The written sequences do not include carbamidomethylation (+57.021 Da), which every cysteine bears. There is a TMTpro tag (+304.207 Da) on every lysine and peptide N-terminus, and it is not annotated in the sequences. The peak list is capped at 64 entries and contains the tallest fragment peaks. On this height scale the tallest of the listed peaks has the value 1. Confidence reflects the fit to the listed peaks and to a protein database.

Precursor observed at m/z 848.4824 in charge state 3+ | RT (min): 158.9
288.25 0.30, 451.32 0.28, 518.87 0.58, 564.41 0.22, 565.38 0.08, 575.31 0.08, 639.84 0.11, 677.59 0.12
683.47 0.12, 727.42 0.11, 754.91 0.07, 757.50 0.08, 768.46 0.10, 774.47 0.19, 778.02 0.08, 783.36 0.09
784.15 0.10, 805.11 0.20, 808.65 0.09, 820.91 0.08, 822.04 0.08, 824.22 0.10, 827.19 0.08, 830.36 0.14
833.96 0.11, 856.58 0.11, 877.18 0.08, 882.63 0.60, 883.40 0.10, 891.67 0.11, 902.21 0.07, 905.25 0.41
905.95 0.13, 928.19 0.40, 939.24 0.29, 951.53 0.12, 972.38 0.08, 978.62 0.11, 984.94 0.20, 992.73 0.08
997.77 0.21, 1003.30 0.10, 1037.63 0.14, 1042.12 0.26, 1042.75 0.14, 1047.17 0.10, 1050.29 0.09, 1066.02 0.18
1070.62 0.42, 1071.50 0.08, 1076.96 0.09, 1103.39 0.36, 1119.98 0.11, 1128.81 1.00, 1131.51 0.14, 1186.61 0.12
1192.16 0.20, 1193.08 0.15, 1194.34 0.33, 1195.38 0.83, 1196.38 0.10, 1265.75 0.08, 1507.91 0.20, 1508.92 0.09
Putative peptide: SKPDLESSLESLVFDLR
How sure: 99%
Mods: only the fixed ones; Calculated mass: 2542.4140 Da; Error: +4.5 ppm; Share of listed intensity explained: 35%; Bond coverage: 9 of 16; Protein: M-phase phosphoprotein 8 (MPHOSPH8, Q99549); Residues: 182-198; Organism: Homo sapiens
Labelled peaks:
y2: 288.25
b4^2: 518.87
b5^2: 575.31
b6^2: 639.84
b7^2: 683.47
b9-18^2: 774.47
b9^2: 783.36
b11-18^2: 882.63
b11^2: 891.67
b12-18^2: 939.24
y8: 978.62
b13^2: 997.77
y16^2: 1076.96
b15^2: 1128.81
y11: 1265.75
y13: 1507.91
y13 isotope: 1508.92

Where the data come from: Organism(s): Homo sapiens. Sample details: strain: Ramos; material: cells. Proteolytic enzyme: trypsin. Fragmentation method: CID. Expect fragment mass errors of up to 0.5 m/z.